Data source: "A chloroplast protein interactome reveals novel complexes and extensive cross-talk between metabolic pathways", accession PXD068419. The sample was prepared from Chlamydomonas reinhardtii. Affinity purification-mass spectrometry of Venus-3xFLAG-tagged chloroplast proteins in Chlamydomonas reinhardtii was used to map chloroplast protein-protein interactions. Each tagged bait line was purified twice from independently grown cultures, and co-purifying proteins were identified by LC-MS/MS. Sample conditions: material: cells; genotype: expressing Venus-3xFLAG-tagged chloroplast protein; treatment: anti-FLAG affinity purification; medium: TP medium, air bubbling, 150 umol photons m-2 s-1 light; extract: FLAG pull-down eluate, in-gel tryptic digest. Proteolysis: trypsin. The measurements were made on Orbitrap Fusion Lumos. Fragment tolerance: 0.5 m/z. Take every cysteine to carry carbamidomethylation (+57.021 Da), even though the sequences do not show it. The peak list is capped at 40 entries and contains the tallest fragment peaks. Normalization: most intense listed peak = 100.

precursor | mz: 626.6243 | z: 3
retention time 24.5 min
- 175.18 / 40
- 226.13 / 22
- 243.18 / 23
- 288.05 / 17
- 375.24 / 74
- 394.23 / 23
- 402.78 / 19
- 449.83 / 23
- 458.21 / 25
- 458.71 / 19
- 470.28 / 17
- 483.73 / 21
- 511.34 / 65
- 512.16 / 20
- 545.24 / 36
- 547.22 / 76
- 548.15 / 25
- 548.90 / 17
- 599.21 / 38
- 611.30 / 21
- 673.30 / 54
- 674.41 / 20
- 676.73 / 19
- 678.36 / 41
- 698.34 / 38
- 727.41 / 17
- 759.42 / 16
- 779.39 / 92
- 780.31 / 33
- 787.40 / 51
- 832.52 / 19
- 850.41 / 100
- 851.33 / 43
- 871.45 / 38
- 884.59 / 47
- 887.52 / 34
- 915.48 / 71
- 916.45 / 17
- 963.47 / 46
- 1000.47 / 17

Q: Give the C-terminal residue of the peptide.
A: Arginine [R].

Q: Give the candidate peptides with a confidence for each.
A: MREQQNQLATMGDAER
Estimated confidence: 99%

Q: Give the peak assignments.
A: 850.41 (y8), 779.39 (y7), 547.22 (y5), 375.24 (y3), 915.48 (b7), 673.30 (b5), 787.40 (b6), 963.47 (y9), 851.33 (y8 M+1), 678.36 (y6), 175.18 (y1), 545.24 (b4), 780.31 (y7 M+1), 548.15 (y5 M+1), 458.21 (b7 2+), 394.23 (b6 2+), 674.41 (b5 M+1), 288.05 (b2), 916.45 (b7 M+1), 759.42 (a6)